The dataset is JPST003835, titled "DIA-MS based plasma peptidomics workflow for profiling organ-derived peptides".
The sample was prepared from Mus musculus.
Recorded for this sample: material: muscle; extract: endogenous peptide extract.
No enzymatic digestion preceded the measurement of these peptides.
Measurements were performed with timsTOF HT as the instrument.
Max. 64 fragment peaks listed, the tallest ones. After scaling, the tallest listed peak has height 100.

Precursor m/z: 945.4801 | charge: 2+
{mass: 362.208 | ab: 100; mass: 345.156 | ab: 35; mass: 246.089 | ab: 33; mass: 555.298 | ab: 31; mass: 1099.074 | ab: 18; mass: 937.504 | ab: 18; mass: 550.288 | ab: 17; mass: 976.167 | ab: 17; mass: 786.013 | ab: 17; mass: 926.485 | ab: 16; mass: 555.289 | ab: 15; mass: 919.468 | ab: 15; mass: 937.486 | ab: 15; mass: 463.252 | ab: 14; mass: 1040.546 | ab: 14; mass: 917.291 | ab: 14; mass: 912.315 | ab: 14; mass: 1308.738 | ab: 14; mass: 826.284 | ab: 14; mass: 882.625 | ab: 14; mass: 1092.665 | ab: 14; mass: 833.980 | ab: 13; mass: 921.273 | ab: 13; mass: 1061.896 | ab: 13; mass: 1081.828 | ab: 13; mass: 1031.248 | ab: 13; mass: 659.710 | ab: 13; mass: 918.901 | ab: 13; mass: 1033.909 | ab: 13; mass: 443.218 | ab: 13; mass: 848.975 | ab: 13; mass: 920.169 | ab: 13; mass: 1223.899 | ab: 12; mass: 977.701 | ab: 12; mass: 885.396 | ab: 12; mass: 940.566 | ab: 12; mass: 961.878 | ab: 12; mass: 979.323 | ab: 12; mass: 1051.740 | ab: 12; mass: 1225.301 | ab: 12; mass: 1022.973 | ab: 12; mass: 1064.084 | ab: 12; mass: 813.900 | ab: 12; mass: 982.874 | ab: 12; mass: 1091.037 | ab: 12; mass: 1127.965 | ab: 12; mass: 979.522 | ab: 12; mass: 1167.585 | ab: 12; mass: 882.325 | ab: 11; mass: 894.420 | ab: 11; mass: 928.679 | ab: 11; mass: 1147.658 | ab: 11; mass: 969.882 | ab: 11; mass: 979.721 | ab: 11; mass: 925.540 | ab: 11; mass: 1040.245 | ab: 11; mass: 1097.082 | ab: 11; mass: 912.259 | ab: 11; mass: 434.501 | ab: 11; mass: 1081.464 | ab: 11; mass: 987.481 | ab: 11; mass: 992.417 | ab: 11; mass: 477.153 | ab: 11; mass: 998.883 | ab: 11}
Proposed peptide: NMVPIPWVSGTSASTPVF (90%)
Calculated mass: 1888.9393 Da; Precursor mass error: +3.3 ppm; Intensity explained: 27%; Bonds covered: 7 of 17; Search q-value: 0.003; Precursor neutral mass: 1888.946 Da
Peak assignments:
m/z 246.09: b2
m/z 345.16: b3
m/z 362.21: y3
m/z 463.25: y4
m/z 550.29: y5
m/z 555.30: b5
m/z 919.47: b8-H2O
m/z 937.50: b8